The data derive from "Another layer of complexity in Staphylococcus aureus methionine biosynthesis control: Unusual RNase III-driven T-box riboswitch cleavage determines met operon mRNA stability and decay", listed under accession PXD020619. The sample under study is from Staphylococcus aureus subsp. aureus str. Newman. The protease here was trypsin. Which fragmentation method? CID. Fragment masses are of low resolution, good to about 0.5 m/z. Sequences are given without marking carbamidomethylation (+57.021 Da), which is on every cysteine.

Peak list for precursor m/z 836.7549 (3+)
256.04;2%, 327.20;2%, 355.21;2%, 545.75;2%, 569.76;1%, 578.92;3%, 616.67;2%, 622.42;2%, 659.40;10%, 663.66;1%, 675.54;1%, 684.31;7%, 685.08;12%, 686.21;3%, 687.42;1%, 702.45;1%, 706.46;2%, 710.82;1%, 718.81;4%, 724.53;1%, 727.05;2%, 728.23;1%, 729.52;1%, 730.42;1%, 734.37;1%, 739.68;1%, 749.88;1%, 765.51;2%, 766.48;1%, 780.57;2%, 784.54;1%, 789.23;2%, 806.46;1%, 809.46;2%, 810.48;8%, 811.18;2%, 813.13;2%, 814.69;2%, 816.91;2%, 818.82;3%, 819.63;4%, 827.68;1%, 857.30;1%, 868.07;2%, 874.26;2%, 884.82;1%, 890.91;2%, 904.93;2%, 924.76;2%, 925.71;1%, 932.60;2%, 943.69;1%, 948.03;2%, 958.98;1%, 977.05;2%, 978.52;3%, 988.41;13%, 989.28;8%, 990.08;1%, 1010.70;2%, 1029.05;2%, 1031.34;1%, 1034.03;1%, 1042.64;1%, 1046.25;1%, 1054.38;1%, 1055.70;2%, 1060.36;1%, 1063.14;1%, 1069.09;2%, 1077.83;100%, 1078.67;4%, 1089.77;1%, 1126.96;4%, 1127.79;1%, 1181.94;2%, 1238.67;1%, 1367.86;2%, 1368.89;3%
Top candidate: (+26.02)-NDVPTFAICHGPQILIDTDDLK (0.80); else something unlisted (0.20)
Precursor neutral mass: 2507.243 Da
Annotated peaks:
327.20 → a3+
659.40 → b12-H2O++
706.46 → y6+
718.81 → y19+++
819.63 → y7+
904.93 → y16++
978.52 → y17++
1077.83 → y19++
1126.96 → y20++